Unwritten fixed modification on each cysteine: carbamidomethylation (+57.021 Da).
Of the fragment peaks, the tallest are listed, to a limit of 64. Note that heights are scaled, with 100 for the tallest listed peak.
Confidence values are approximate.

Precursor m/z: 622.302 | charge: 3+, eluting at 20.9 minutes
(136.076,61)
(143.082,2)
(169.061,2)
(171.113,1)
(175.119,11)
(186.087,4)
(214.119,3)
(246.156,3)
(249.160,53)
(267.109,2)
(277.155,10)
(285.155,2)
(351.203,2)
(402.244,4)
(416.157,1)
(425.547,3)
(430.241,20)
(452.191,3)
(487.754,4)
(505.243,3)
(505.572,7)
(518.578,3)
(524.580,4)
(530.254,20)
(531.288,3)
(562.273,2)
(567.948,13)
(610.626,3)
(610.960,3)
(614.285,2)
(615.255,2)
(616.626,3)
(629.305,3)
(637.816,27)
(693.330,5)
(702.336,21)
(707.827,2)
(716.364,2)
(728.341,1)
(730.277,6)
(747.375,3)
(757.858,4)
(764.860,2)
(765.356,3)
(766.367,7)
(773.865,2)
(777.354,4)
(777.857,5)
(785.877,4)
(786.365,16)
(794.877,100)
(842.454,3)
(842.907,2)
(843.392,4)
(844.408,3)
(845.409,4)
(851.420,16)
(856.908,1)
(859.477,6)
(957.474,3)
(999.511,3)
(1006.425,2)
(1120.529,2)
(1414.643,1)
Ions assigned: y(1) +R at 175.119 | y(3) +VQ at 402.244 | y(4) +E at 531.288 | y(7) +TAR at 859.477 | y(7)^2+ at 430.241 | y(8)^2+ +D at 487.754 | y(10)^2+ +HY at 637.816 | y(11)^2+ +E at 702.336 | y(12)^2+ +Q at 766.367 | y(13)^2+ +G at 794.877 | y(13)^3+ at 530.254 | y(14)^2+ +L at 851.420 | y(14)^3+ at 567.948 | b(2) +YL at 277.155 | b(6) at 728.341 | b(8) +YD at 1006.425 | y(7)-17 at 842.454 | y(8)-17 at 957.474 | y(9)-17 at 1120.529 | y(10)-17^2+ at 629.305 | y(11)-18^2+ at 693.330 | y(12)-17^2+ at 757.858 | y(13)-18^2+ at 785.877 | y(13)-17^2+ at 786.365 | y(14)-17^2+ at 842.907 | a(2) at 249.160 | p-17^3+ at 616.626 | internal LG at 171.113 | internal GQ at 186.087 | internal EH at 267.109 | internal HYD at 416.157 | internal GQEH at 452.191 | imm. Y at 136.076
Likeliest peptide: YLGQEHYDTAREVQR
Est. probability: 99%
Competing matches: nothing close
Elemental formula: C80H121N25O27
Share of listed intensity explained: 83%
Backbone bonds with an ion: 11 of 14
Precursor neutral mass: 1863.884 Da

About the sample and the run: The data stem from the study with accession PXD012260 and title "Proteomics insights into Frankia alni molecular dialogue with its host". The material is from Frankia alni ACN14a. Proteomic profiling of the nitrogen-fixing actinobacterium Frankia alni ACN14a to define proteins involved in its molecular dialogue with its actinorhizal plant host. Recorded for this sample: strain: ACN14a. Cleavage enzyme: trypsin. Spectra were acquired on Q Exactive.